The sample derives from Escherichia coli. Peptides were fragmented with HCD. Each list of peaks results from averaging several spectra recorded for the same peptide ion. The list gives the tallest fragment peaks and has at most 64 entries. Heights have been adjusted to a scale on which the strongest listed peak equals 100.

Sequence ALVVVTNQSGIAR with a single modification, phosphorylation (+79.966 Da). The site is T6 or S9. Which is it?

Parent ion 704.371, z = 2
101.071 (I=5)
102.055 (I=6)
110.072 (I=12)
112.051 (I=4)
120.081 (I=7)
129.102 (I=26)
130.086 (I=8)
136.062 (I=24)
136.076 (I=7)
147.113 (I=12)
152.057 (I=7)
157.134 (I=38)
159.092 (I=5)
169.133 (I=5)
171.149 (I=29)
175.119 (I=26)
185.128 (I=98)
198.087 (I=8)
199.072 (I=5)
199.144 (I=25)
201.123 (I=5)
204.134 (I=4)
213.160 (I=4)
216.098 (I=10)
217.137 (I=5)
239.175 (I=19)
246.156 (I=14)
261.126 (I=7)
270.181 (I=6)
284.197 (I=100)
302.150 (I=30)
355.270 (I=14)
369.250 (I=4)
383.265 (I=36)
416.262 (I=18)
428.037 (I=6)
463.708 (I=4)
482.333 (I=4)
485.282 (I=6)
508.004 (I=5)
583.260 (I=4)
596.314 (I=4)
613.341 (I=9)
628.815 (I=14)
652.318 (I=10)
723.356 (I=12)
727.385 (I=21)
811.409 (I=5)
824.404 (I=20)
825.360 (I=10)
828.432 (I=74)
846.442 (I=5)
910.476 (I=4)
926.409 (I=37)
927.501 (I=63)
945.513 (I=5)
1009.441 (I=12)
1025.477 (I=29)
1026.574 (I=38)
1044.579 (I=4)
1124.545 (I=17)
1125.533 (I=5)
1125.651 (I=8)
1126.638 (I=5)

The residue carrying it is S9: ALVVVTNQS[Phospho]GIAR. Compatible with y5+ at 583.260 and y7+ at 825.360: S9. Not compatible: T6.

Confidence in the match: 99%
Annotation:
m/z 284.197: b3+
m/z 185.128: b2+
m/z 828.432: y8-H3PO4+
m/z 927.501: y9-H3PO4+
m/z 157.134: a2+
m/z 1026.574: y10-H3PO4+
m/z 926.409: y8+
m/z 383.265: b4+
m/z 1025.477: y9+
m/z 171.149: int(VV-CO)
m/z 175.119: y1+
m/z 199.144: int(VV)
m/z 727.385: y7-H3PO4+
m/z 416.262: y4+
m/z 1124.545: y10+
m/z 246.156: y2+
m/z 355.270: a4+
m/z 825.360: y7+
m/z 216.098: int(TN)
m/z 613.341: y6-H3PO4+
m/z 198.087: int(TN-H2O)
m/z 485.282: y5-H3PO4+
m/z 1125.533: y10+ isotope
m/z 201.123: int(VT)
m/z 101.071: immonium Q
m/z 213.160: int(LV)
m/z 583.260: y5+
m/z 463.708: y8++
m/z 482.333: b5+